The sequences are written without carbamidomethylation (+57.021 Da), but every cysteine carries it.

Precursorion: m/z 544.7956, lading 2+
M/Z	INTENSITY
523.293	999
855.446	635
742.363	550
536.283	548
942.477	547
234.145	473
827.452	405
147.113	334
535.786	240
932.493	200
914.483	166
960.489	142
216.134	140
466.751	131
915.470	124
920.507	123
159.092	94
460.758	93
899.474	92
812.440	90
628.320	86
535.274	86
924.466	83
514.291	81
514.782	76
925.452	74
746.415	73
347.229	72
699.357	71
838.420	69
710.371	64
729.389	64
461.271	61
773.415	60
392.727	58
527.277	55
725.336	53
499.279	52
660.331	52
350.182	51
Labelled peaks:
m/z 147.113: y(1)+
m/z 159.092: Imm-W
m/z 216.134: y(2)-H2O+
m/z 234.145: y(2)+
m/z 347.229: y(3)+
m/z 461.271: y(4)+
m/z 466.751: y(7)++
m/z 499.279: b(3)+
m/z 535.786: parent-H2O++
m/z 536.283: parent-NH3++
m/z 628.320: b(4)+
m/z 725.336: b(5)-NH3+
m/z 729.389: y(6)-NH3+
m/z 742.363: b(5)+
m/z 746.415: y(6)+
m/z 827.452: a(6)+
m/z 838.420: b(6)-NH3+
m/z 855.446: b(6)+
m/z 914.483: y(7)-H2O+
m/z 915.470: y(7)-NH3+
m/z 924.466: b(7)-H2O+
m/z 925.452: b(7)-NH3+
m/z 932.493: y(7)+
m/z 942.477: b(7)+
Peptide call: [Carbamyl]-LWRENLSK, probability 90%
Modified residues: carbamylation on the N-terminus | Chemical formula: C48H77N15O14 | Precursor error: -0.7 ppm | Bonds covered: 7 of 7 | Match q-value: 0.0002 | Neutral mass: 1087.577 Da | Stretches of unproven order: none

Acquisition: The study covers Homo sapiens and Mus musculus. Recorded for this sample: genotype: JMJD5 wild type. The proteins were cleaved with trypsin. Instrument: Orbitrap Fusion Lumos; fragmentation: HCD.